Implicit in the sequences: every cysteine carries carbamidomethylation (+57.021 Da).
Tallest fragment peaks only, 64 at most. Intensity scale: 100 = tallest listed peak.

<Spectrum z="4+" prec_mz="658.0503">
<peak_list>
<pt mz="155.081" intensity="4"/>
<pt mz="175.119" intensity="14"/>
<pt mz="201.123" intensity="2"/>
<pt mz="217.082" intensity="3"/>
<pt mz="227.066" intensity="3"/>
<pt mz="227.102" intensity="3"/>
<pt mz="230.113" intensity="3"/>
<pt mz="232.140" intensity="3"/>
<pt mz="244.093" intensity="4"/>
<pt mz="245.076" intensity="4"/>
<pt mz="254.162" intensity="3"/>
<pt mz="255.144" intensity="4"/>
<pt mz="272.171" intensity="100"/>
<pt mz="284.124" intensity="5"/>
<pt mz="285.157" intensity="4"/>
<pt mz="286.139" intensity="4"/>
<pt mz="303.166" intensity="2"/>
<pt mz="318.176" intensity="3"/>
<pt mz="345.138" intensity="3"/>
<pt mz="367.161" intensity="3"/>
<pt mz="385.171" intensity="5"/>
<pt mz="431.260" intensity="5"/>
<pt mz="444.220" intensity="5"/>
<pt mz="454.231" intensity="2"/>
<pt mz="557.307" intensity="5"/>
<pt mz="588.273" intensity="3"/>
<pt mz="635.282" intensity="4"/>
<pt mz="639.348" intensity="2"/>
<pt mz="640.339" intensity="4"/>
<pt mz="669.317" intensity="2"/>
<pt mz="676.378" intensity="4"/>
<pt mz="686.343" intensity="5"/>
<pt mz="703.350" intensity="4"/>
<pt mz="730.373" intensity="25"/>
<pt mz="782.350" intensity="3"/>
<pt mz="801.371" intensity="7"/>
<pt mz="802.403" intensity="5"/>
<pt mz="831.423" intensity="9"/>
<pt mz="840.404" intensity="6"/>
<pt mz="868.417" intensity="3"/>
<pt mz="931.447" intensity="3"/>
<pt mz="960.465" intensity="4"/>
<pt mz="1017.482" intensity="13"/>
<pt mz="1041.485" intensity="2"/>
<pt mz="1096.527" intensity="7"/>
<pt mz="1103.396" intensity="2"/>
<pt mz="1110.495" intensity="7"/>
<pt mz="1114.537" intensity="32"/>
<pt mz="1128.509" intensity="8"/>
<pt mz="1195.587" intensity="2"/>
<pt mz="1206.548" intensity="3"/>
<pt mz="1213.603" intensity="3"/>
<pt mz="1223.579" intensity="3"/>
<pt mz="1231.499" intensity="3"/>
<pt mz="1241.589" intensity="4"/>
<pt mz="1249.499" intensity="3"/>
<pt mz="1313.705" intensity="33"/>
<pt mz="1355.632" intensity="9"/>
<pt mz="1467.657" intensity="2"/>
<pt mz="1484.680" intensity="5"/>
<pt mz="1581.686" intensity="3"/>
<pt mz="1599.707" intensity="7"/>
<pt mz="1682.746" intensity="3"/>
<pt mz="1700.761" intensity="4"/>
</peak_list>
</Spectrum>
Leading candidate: KDTQMVHSNSLNEDTQDELGDPR (0.99)
Chemical formula: C105H169N33O44S
Calculated monoisotopic mass: 2628.1722 Da
Error: -0.0 ppm
Explained intensity: 55%
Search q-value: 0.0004
Observed mass: 2628.172 Da
Order not shown by the fragments: K1-V6, S8-N9, G20-D21
Marked peaks: 175.12 y(1), 272.17 y(2), 444.22 y(4), 557.31 y(5), 686.34 y(6), 801.37 y(7), 703.35 b(6), 840.40 b(7), 1041.49 b(9), 1128.51 b(10), 1241.59 b(11), 1355.63 b(12), 1484.68 b(13), 1599.71 b(14), 1700.76 b(15), 254.16 y(2)-18, 255.14 y(2)-17, 669.32 y(6)-17, 227.10 b(2)-17, 1110.50 b(10)-18, 1223.58 b(11)-18, 1467.66 b(13)-17, 1581.69 b(14)-18, 1682.75 b(15)-18, 1213.60 a(11), 201.12 internal-SL, 217.08 internal-DT, 227.07 internal-ED-18, 230.11 internal-TQ, 244.09 internal-NE, 245.08 internal-ED, 286.14 internal-LGD, 345.14 internal-DTQ

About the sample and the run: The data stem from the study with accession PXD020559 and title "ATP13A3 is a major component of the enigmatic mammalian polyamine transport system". Taxon: Cricetulus griseus. The study asks why mutant Chinese hamster ovary cells (CHO-MG) take up less polyamine and resist the polyamine synthesis inhibitor MGBG. Label-free membrane proteomics compared four biological replicates each of wild-type CHO and CHO-MG cells, alongside genome sequencing and knockdown or complementation of ATP13A3. Experimental condition: strain: CHO cells; material: cells; extract: membrane fraction. The enzyme used for digestion was trypsin. Instrument used: Q Exactive HF. Fragment peaks have been charge-reduced to 1+ wherever their charge could be determined.